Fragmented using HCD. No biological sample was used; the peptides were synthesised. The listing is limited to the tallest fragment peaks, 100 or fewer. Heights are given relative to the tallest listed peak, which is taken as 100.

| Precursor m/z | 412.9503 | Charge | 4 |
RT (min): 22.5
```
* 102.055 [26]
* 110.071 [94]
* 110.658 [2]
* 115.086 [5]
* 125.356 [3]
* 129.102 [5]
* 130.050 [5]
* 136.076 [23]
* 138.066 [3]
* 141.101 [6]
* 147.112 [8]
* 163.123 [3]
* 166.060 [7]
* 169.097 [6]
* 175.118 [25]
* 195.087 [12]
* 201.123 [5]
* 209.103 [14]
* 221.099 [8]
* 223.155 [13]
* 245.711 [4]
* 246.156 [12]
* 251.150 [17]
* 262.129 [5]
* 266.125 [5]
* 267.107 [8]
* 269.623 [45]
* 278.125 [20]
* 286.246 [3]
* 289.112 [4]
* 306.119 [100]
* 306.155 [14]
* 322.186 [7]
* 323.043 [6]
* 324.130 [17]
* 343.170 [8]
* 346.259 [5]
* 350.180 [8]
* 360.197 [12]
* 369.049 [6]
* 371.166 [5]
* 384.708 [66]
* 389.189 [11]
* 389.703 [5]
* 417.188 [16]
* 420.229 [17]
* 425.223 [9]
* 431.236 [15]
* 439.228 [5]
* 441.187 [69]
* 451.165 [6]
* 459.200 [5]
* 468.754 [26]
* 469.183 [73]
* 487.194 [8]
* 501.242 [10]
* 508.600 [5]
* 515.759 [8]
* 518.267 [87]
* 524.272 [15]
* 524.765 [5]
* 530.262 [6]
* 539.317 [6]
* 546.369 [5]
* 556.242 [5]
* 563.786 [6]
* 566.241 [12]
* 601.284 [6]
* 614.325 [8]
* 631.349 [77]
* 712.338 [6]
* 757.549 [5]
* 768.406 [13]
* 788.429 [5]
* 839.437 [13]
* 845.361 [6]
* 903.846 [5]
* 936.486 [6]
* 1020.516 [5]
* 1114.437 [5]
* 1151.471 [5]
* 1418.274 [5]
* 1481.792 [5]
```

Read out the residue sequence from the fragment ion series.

The precursor sits at m/z 412.9503 with charge 4+, so the neutral mass is 1647.772 Da.

The y-ion series, read from the C-terminus, with a start of 19.018 (water plus a proton):
y1 175.118: +156.100 = R
y2 246.156: +71.038 = A
y3 360.197: +114.041 = N
y4 431.236: +71.039 = A
y5 518.267: +87.031 = S
y6 631.349: +113.082 = L/I
y7 768.406: +137.057 = H
y8 839.437: +71.031 = A
y9 936.486: +97.049 = P
The whole peptide (MH+) lies 712.29 above the last y ion, matching an unresolved gap

b ladder as read from the N-terminus, with a proton (1.007) as the base:
b? 324.130: +323.123 = a mass that would fit H + W
b? 487.194: +163.064 = Y

The complement of y 936.486 lies 226.11 from b 487.194: a mass that would fit E + P

These singly charged ions give only part of the sequence: {323.123}Y{226.11}PAHLSANAR. L is written for L/I.

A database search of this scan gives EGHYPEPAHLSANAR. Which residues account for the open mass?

The gap of 323.123 is EGH, calculated 323.123.
The gap of 226.11 is PE, calculated 226.095.
Calculated mass 1647.775 Da; observed 1647.772 Da.

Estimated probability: 99%
Explained peaks: y1 +R 175.118, y2 +A 246.156, y3 +N 360.197, y4 +A 431.236, y5 +S 518.267, y6 +L 631.349, y7 +H 768.406, y7^2+ 384.708, y8 +A 839.437, y8^2+ 420.229, y9 +P 936.486, y9^2+ 468.754, b3 +EGH 324.130, b4 +Y 487.194, b8^2+ 441.187, y3-NH3 343.170, y5-NH3 501.242, y6-NH3 614.325, y10-H2O^2+ 524.272, y10-NH3^2+ 524.765, b3-H2O 306.119, b4-H2O 469.183, b5-H2O 566.241, a1 102.055, a4 459.200, internal-PA-CO 141.101, internal-PA 169.097, internal-GH 195.087, internal-LS 201.123, internal-AH 209.103, internal-HL-CO 223.155, internal-HL 251.150, internal-PAH 306.155, internal-AHL 322.186, immonium H 110.071, immonium Y 136.076